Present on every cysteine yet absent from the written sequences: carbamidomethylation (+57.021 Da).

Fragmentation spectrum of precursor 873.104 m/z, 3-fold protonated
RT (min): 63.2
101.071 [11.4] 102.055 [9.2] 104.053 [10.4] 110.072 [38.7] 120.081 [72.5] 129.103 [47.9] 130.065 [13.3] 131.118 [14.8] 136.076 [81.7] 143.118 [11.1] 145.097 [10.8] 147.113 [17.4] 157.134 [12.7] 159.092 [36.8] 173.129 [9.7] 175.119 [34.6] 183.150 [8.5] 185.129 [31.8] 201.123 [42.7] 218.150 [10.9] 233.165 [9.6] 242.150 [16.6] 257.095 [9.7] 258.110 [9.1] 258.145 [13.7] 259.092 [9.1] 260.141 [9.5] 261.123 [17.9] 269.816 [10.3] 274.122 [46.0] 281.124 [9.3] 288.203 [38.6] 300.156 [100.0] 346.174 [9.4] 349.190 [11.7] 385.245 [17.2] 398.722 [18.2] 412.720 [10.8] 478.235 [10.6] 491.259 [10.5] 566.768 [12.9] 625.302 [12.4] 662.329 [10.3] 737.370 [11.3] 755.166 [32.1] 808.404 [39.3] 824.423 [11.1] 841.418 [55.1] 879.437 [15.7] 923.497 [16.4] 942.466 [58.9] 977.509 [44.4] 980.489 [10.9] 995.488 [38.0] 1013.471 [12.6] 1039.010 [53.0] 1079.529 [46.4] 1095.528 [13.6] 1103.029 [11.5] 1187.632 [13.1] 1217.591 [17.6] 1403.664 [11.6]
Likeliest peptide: IADLQSPLFRGPDDDPAALFEMAK
Posterior probability: 0.90
Competing matches: none in contention
Calculated mass: 2616.2894 Da
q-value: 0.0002
Precursor neutral mass: 2616.290 Da
Matched peaks:
300.156,b3
120.081,imm(F)
1039.010,y19^2+
129.103,y1-H2O
977.509,y9
201.123,y2-NH3
995.488,y18^2+
185.129,b2
147.113,y1
157.134,a2
625.302,y5
349.190,y3
1103.029,y20^2+
101.071,imm(Q)
218.150,y2
478.235,y4
104.053,imm(M)
102.055,imm(E)

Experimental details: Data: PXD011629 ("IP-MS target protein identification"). Protease for the digest: trypsin. Note that fragmentation was by HCD.